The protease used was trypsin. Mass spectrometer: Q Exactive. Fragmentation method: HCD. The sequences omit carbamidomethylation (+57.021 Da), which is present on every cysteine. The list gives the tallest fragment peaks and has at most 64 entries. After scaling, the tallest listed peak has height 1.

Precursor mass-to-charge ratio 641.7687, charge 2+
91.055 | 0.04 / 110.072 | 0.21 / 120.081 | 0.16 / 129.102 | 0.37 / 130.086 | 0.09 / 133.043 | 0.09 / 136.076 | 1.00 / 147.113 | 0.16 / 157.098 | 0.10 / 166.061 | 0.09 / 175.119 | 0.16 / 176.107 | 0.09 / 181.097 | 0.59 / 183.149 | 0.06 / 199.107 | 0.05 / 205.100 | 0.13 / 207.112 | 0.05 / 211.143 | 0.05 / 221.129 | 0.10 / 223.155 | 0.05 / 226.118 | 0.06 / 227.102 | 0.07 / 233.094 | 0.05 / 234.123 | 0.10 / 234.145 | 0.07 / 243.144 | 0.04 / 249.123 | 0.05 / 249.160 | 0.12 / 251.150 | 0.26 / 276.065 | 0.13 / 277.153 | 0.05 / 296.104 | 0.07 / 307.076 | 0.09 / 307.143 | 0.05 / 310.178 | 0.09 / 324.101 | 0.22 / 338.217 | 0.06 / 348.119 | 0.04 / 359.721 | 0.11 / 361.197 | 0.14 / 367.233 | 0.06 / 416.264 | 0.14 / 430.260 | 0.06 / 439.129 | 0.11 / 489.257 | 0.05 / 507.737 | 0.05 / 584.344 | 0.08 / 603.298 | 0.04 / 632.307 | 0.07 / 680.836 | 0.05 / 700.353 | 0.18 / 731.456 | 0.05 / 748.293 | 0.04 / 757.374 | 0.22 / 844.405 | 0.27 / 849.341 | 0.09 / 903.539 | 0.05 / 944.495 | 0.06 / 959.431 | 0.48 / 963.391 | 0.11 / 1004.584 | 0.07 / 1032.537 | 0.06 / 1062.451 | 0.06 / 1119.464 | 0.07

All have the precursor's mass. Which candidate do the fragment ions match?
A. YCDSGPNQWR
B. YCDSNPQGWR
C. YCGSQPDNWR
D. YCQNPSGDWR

A

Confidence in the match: almost certain
Fragment assignments:
- imm C(cam), 133.043
- imm Y, 136.076
- y1+, 175.119
- a2+, 296.104
- b2+, 324.101
- y2+, 361.197
- b3+, 439.129
- y3+, 489.257
- y4+, 603.298
- y5+, 700.353
- y6+, 757.374
- y7+, 844.405
- y8+, 959.431
- y9+, 1119.464